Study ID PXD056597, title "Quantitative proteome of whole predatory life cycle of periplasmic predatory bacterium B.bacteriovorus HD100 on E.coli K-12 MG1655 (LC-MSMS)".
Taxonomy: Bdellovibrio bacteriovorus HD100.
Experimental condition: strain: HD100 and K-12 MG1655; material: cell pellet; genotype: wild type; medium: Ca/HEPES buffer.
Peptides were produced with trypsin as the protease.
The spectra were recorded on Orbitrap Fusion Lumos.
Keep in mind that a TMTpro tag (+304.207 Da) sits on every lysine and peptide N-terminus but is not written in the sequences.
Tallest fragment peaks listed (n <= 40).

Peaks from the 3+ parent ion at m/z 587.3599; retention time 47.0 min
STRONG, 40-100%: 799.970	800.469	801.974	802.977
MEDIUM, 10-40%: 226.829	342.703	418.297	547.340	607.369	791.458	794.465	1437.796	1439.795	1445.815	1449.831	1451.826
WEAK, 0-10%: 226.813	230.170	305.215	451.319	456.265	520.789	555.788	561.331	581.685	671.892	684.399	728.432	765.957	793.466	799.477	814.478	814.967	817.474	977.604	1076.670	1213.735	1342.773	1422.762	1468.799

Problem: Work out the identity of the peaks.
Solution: y5 at 977.604, y6 +V at 1076.670, y7 +H at 1213.735, y7++ at 607.369, y8 +E at 1342.773, y8++ at 671.892, b1 +I at 418.297, b2 +E at 547.340, b3 +H at 684.399, b3++ at 342.703, b5++ +VQ at 456.265, b6++ +E at 520.789, prec-NH3+++ at 581.685, tag ion at 305.215

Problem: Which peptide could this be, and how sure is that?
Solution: {"IEHVQELKR": "99%"}

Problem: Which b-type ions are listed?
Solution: b1, b2, b3, b5 and b6.

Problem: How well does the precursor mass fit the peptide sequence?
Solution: Calc. m/z 587.3607, error -1.3 ppm.

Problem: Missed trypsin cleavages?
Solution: 1: after K8.